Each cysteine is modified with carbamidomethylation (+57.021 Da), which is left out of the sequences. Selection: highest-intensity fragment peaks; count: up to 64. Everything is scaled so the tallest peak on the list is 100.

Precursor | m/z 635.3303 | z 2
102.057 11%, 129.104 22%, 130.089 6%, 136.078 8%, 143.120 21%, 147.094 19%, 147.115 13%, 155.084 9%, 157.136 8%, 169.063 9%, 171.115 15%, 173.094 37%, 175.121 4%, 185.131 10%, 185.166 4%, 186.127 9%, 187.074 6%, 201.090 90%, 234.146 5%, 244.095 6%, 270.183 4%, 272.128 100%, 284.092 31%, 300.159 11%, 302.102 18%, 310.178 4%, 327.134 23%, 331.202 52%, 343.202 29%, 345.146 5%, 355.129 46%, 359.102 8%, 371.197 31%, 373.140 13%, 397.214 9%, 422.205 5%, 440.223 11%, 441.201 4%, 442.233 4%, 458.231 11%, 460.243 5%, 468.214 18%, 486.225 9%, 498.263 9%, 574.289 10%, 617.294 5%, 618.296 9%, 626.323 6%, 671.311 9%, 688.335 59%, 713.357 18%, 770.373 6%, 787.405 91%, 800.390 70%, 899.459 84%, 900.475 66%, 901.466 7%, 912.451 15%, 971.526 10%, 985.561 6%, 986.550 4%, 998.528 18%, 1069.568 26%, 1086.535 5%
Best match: AEAVVSSQTSYK - 99%
PTMs: none; Elemental formula: C54H88N14O21; Precursor error: +16.7 ppm; Intensity explained: 49%; Protein: DNA topoisomerase (RAK27_06545, A0AAW9JPC2); Precursor neutral mass: 1268.646 Da
Peak identities: {"b3": 272.128, "b2": 201.090, "y8": 899.459, "y7": 800.390, "a2": 173.094, "b4": 371.197, "a4": 343.202, "y10": 1069.568, "y1-H2O": 129.104, "int(AV-CO)": 143.120, "y9": 998.528, "y6": 713.357, "int(AV)": 171.115, "y1": 147.115, "int(EAV)": 300.159, "imm. E": 102.057, "y3": 397.214, "y4": 498.263, "imm. Y": 136.078, "y5": 626.323, "y1-NH3": 130.089, "y2": 310.178, "int(AVV)": 270.183}

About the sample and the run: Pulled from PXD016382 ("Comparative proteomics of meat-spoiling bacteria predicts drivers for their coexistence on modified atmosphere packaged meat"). Sample details: material: bacterial cells; medium: meat simulation medium; time: exponential growth phase. The peptides come from proteins digested with trypsin. Tandem mass spectra were obtained on Q Exactive HF-X by means of HCD fragmentation.